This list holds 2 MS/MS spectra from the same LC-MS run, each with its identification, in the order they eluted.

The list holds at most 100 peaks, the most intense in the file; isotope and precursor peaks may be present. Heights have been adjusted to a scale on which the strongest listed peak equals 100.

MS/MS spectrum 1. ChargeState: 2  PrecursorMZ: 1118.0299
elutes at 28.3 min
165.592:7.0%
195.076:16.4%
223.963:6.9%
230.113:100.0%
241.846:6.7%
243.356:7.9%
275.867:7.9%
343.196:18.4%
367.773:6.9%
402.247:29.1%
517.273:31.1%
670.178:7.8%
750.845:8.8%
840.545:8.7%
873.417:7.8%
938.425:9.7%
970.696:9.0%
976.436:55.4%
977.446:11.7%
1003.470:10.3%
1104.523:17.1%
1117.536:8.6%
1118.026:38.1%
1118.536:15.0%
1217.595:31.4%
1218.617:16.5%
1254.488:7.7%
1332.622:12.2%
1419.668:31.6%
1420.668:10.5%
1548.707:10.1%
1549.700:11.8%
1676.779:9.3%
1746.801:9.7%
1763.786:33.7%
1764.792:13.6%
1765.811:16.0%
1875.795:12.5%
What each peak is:
* 402.247 = y3
* 517.273 = y4
* 976.436 = y8
* 1104.523 = y9
* 1217.595 = y10
* 1332.622 = y11
* 1419.668 = y12
* 1548.707 = y13
* 1676.779 = y14
* 1763.786 = y15
* 230.113 = b2
* 343.196 = b3
* 1746.801 = y15-NH3
* 873.417 = y15-H2O^2
* 977.446 = y8 M+1
* 1420.668 = y12 M+1
* 1549.700 = y13 M+1
* 1764.792 = y15 M+1
Peptide: TQIQSQESDLKSQEDDLNR as its M+1 isotope
Confidence in the match: 0.90
Chemical formula: C89H148N28O39
Order not fixed by the main ion series: T1-Q2, S12-D15, L17-R19

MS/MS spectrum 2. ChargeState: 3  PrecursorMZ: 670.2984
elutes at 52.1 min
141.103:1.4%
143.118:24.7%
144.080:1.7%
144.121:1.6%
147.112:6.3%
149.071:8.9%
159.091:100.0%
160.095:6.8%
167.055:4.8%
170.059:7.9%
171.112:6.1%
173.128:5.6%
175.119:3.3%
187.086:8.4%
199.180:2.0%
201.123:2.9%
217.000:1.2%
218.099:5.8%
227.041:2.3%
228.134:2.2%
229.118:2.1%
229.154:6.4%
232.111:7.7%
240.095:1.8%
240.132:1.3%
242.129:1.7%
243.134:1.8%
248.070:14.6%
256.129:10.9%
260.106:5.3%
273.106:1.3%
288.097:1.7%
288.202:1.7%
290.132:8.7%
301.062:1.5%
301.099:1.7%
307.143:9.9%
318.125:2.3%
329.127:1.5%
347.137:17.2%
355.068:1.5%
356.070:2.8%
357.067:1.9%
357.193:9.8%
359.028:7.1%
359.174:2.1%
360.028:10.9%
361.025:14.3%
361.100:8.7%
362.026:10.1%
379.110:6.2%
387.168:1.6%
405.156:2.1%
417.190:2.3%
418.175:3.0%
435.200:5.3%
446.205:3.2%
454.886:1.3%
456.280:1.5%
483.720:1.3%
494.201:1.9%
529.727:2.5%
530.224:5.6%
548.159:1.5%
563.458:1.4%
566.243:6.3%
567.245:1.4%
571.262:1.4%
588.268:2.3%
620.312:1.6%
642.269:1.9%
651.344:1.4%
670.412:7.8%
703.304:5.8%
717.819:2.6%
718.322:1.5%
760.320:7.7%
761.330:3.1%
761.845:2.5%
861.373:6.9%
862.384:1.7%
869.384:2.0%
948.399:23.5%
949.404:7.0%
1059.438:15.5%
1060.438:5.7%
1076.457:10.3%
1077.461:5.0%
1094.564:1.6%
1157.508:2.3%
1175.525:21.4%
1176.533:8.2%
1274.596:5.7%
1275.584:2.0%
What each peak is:
* 147.112 = y1
* 307.143 = y2
* 435.200 = y3
* 566.243 = y4
* 703.304 = y5
* 760.320 = y6
* 861.373 = y7
* 948.399 = y8
* 1076.457 = y9
* 1175.525 = y10
* 588.268 = y10^2
* 1274.596 = y11
* 717.819 = y12^2
* 171.112 = b2
* 357.193 = b3
* 417.190 = y3-H2O
* 418.175 = y3-NH3
* 1059.438 = y9-NH3
* 529.727 = y9-H2O^2
* 530.224 = y9-NH3^2
* 1157.508 = y10-H2O
* 143.118 = a2
* 228.134 = int. VQ
* 232.111 = int. C(+57.02)V-CO
* 248.070 = int. SC(+57.02)
* 260.106 = int. C(+57.02)V
* 290.132 = int. WM-CO
* 318.125 = int. WM
* 329.127 = int. SC(+57.02)V-H2O
* 347.137 = int. SC(+57.02)V
* 359.174 = int. C(+57.02)VV
* 361.100 = int. MSC(+57.02)-H2O
* 379.110 = int. MSC(+57.02)
* 405.156 = int. WMS
* 446.205 = int. SC(+57.02)VV
* 159.091 = imm. W
* 144.121 = a2 M+1
* 160.095 = imm. W M+1
* 567.245 = y4 M+1
* 718.322 = y12^2 M+1
* 761.330 = y6 M+1
* 949.404 = y8 M+1
* 1060.438 = y9-NH3 M+1
* 1077.461 = y9 M+1
* 1176.533 = y10 M+1
Peptide: GLWMSC(+57.02)VVQSTGHMQC(+57.02)K
Confidence in the match: 0.99
Chemical formula: C83H133N25O25S4
Order not fixed by the main ion series: G1-L2, M4-S5

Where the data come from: Species sampled: Homo sapiens. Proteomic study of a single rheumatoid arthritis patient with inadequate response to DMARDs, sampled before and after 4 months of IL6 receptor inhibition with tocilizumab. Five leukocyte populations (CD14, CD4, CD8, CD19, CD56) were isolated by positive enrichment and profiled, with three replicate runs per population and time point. Recorded for this sample: clinical group: rheumatoid arthritis; material: CD19+ B cells; treatment: tocilizumab; time: 4 months; method: LC-MS/MS Q Exactive. The peptides come from proteins digested with trypsin. MS2 fragmentation method: HCD.